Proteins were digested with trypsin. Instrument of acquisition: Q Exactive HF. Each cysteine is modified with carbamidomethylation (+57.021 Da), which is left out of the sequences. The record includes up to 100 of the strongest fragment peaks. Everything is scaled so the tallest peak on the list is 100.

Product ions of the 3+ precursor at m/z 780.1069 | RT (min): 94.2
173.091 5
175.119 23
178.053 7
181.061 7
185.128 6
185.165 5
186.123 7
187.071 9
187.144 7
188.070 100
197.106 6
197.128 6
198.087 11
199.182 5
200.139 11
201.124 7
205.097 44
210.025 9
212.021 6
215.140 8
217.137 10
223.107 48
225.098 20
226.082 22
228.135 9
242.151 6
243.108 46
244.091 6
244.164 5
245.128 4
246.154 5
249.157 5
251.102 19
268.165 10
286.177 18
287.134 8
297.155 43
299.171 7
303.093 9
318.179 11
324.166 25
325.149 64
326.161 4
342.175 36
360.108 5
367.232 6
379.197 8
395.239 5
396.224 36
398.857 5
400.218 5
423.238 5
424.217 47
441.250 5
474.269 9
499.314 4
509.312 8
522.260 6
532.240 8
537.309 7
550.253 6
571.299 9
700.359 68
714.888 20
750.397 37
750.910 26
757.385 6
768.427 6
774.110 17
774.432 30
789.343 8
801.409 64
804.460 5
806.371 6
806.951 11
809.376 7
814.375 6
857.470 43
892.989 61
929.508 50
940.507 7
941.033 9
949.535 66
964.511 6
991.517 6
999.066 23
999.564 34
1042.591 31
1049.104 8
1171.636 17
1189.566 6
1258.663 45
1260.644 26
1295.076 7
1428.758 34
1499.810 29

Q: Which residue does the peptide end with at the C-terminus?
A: R = arginine.

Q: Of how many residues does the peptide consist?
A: 22 residues in total.

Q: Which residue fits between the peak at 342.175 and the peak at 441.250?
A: For a gap of 99.075, the match is valine (V), with residue mass 99.068.

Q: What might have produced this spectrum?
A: QNVVLATIAGLSELKTPEEVAR
Probability: 99%
Next best: nothing close

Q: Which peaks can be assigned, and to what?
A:
| m/z | ion |
|---|---|
| 173.091 | internal AT |
| 175.119 | y1 |
| 185.128 | internal LA |
| 187.144 | internal TI-CO |
| 197.128 | internal TI-H2O |
| 201.124 | internal LS |
| 215.140 | internal TI |
| 225.098 | b2-H2O |
| 226.082 | b2-NH3 |
| 242.151 | internal IAG |
| 243.108 | b2 |
| 246.154 | y2 |
| 268.165 | internal LAT-H2O |
| 286.177 | internal LAT |
| 324.166 | b3-H2O |
| 325.149 | b3-NH3 |
| 342.175 | b3 |
| 423.238 | b4-H2O |
| 424.217 | b4-NH3 |
| 441.250 | b4 |
| 474.269 | y4 |
| 537.309 | b5-NH3 |
| 700.359 | y6 |
| 714.888 | y13++ |
| 750.397 | y14++ |
| 774.110 | precursor-H2O+++ |
| 774.432 | precursor-NH3+++ |
| 801.409 | y7 |
| 806.951 | y15++ |
| 857.470 | y16++ |
| 892.989 | y17++ |
| 929.508 | y8 |
| 941.033 | y18-NH3++ |
| 949.535 | y18++ |
| 999.066 | y19++ |
| 999.564 | y19++ iso1 |
| 1042.591 | y9 |
| 1171.636 | y10 |
| 1258.663 | y11 |
| 1428.758 | y13 |
| 1499.810 | y14 |

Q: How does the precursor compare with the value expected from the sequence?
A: The computed m/z is 780.1041; the error is therefore +3.6 ppm.

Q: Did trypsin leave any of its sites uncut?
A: The missed-cleavage count is 1, with no cut after K15.